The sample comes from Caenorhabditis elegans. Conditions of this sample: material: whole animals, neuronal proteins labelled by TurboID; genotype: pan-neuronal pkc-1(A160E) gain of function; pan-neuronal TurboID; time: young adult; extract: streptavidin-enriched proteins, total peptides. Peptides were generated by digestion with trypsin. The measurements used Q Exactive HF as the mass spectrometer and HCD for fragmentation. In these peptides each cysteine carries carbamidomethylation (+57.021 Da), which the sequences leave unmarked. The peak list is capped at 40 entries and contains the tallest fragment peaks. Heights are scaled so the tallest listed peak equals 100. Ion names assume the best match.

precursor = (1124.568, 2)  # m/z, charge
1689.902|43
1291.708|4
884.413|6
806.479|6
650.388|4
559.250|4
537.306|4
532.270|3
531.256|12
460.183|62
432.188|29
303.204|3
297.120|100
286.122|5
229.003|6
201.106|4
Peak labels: y3+ +GVK at 303.204, y5+ +YA at 537.306, y6+ +I at 650.388, y8+ +GV at 806.479, y16+ at 1689.902, b3+ +[-17.0265]-QGQ at 297.120, b4+ +Y at 460.183, b5+ +V at 559.250, a4+ at 432.188, a5+ at 531.256, int PMG at 286.122
Rank 1: [-17.0265]-QGQYVPMGIEEQVGVIYAGVK [90%]
Modifications: cyclisation to pyroglutamate on the N-terminus
Molecular formula: C102H158N24O31S
Monoisotopic mass: 2247.1246 Da
Explained intensity: 92%
Protein match: ATP synthase subunit alpha, mitochondrial (atp-1, Q9XXK1)
Protein positions: 458-478
Order not shown by the fragments: Q1-Q3, P6-V13, G14-V15, Y17-A18, G19-K21